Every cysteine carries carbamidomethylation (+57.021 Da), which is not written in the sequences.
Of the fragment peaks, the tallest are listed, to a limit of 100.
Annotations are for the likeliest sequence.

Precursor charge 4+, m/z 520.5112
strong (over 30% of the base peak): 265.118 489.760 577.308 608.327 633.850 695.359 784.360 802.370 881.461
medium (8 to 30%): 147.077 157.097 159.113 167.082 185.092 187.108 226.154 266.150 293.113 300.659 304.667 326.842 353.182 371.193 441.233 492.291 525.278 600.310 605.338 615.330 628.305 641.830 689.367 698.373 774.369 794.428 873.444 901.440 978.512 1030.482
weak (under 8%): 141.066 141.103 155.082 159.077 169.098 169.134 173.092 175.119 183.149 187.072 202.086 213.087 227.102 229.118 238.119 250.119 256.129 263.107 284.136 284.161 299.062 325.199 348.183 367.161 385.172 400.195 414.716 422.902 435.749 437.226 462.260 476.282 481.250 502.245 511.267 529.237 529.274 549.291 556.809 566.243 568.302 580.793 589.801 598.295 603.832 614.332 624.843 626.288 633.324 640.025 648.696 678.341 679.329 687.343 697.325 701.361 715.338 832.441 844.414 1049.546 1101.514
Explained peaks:
int. AP-28	141.10
y_1	147.08
int. PS-28	157.10
a_2	159.08
int. VS-28	159.11
int. PS-18	167.08
int. AP	169.10
int. PS	185.09
b_2	187.07
int. VS	187.11
int. EV	229.12
int. APS-18	238.12
int. APS	256.13
int. PSV-18	266.15
y_2	284.14
int. PSV	284.16
y_5^2	304.67
int. PAR	325.20
y_9^3	326.84
y_6^2	348.18
int. PSVS	371.19
int. EAPS	385.17
b_4	400.20
y_8^2	441.23
int. PARH	462.26
y_9-17^2	481.25
y_9^2	489.76
y_10^2	525.28
b_5	529.24
y_11-18^2	580.79
y_11^2	589.80
a_6	600.31
y_5	608.33
b_6	628.31
a_7	687.34
y_6	695.36
b_7-18	697.33
b_7	715.34
b_8-18	784.36
y_7	794.43
b_8	802.37
a_9	873.44
y_8	881.46
b_9	901.44
y_9	978.51
b_10	1030.48
y_10	1049.55
b_11	1101.51
Best candidate: ADGREVSSVEAPSVSPARHQ
Confidence: secure, 99%
Alternative assignments: n/a
PTMs: none
Formula: C85H139N29O32
Error: +0.8 ppm
Cleavages seen: 15 of 19
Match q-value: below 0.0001
Source protein: Low-density lipoprotein receptor-related protein 12 (Lrp12, Q8BUJ9)
Neutral mass: 2078.016 Da
Order not fixed by the main ion series: A1-D2, G3-R4, P16-R18

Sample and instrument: Proteolytic digestion was not part of the sample preparation. Instrument | Q Exactive.